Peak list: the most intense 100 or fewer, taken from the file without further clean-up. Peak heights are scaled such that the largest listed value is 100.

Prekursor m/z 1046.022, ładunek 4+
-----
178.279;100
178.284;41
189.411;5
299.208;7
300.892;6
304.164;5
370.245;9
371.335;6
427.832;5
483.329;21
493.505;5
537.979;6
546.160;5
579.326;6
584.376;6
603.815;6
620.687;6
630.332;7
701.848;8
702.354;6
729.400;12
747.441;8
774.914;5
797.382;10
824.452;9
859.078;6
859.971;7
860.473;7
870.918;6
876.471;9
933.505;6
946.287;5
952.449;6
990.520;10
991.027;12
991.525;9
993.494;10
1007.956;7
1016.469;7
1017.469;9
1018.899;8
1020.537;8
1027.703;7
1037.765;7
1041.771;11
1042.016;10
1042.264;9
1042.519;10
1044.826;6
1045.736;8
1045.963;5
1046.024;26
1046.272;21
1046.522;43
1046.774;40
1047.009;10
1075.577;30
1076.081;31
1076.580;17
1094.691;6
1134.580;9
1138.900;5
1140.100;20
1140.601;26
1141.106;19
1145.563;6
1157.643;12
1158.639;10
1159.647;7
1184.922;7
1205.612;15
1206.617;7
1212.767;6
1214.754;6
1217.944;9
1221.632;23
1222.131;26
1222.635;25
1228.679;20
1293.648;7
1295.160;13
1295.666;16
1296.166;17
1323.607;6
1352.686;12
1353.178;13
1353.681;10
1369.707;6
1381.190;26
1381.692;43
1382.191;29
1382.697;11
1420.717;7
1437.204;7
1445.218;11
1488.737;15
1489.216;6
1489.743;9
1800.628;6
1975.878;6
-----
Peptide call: KAVAITYTGDGGASQGDFYEGINFAGAYKAPAIFVVQNNR
Match confidence: firm, 99%
PTMs: none | Formula: C189H282N50O58 | Theoretical neutral mass: 4180.0654 Da | Cleavages seen: 24 of 39 | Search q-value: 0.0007 | Organism: Bacillus subtilis
Peak identities: 299.208 = b3; 370.245 = b4; 483.329 = b5; 579.326 = y10++; 584.376 = b6; 630.332 = y5; 701.848 = b15-H2O++; 702.354 = b15-H2O++ isotope; 729.400 = y6; 747.441 = b7; 824.452 = y15++; 859.971 = y16++; 860.473 = y16++ isotope; 876.471 = y7; 933.505 = y17++; 990.520 = y18++; 991.027 = y18++ isotope; 991.525 = y18++ 2nd isotope; 1007.956 = b20-NH3++; 1016.469 = b20++; 1020.537 = b10; 1041.771 = p-NH3++++; 1042.016 = p-NH3++++ isotope; 1042.264 = p-NH3++++ 2nd isotope; 1042.519 = p-NH3++++ 3rd isotope; 1046.024 = p++++; 1046.272 = p++++ isotope; 1046.522 = p++++ 2nd isotope; 1046.774 = p++++ 3rd isotope; 1075.577 = y20++; 1076.081 = y20++ isotope; 1076.580 = y20++ 2nd isotope; 1134.580 = b12; 1140.100 = y21++; 1140.601 = y21++ isotope; 1141.106 = y21++ 2nd isotope; 1157.643 = y10; 1158.639 = y10 isotope; 1159.647 = y10 2nd isotope; 1205.612 = b13; 1206.617 = b13 isotope; 1221.632 = y22++; 1222.131 = y22++ isotope; 1222.635 = y22++ 2nd isotope; 1228.679 = y11; 1295.160 = y23++; 1295.666 = y23++ isotope; 1296.166 = y23++ 2nd isotope; 1352.686 = y24++; 1353.178 = y24++ isotope; 1353.681 = y24++ 2nd isotope; 1381.190 = y25++; 1381.692 = y25++ isotope; 1382.191 = y25++ 2nd isotope; 1382.697 = y25++ 3rd isotope; 1420.717 = b15; 1445.218 = y26++; 1488.737 = y27++

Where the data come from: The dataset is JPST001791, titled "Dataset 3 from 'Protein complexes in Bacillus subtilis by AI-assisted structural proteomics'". Organism(s): Bacillus subtilis subsp. subtilis str. 168. Conditions of this sample: strain: 168; material: cells, soluble proteome; treatment: in-cell crosslinking with DSSO; extract: crosslinked peptides enriched by cation exchange and size exclusion chromatography. Enzyme used for proteolysis: trypsin. The spectra were recorded on Orbitrap Fusion Lumos.